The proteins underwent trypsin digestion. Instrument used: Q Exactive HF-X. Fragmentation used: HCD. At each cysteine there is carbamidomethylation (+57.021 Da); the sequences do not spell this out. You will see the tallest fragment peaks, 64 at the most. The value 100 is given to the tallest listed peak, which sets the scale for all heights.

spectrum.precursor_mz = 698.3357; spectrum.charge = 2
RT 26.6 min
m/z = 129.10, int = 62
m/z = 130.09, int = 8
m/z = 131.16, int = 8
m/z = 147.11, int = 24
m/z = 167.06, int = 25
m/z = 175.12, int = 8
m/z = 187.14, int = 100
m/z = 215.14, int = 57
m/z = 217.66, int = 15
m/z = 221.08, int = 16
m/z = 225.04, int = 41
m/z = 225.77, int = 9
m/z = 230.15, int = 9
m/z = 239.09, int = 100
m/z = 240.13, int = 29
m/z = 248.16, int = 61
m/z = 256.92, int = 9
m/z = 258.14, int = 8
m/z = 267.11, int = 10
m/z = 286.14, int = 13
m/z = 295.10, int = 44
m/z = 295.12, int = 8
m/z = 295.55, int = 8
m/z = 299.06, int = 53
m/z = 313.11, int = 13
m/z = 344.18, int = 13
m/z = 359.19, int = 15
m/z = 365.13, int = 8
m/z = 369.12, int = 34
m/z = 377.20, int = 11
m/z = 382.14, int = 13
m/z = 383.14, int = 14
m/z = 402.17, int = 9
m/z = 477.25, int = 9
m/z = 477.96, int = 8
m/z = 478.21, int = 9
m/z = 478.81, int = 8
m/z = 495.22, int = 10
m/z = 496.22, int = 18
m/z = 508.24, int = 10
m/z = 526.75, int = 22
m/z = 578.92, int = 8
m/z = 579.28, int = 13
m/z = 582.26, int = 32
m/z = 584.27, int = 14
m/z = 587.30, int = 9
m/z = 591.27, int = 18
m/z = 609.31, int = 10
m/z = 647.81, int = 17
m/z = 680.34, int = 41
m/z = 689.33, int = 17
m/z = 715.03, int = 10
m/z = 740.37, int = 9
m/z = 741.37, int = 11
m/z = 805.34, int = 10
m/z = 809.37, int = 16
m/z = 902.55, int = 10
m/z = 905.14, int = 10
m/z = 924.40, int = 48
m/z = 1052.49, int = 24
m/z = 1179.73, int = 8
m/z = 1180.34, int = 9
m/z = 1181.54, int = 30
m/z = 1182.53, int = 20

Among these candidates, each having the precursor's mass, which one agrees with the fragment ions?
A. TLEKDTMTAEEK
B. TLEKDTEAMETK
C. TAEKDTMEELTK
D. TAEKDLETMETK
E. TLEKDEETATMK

Answer: B

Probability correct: 0.99
Labelled peaks: y1 (147.11); y2 (248.16); y3 (377.20); y4 (508.24); y5 (579.28); y7 (809.37); y8 (924.40); y9 (1052.49); y9++ (526.75); y10 (1181.54); y10++ (591.27); y11++ (647.81); b2 (215.14); b3 (344.18); b5 (587.30); y1-H2O (129.10); y1-NH3 (130.09); y2-H2O (230.15); y3-H2O (359.19); y10-H2O++ (582.26); a2 (187.14); p-H2O++ (689.33); int. EK-H2O (240.13); int. EK (258.14)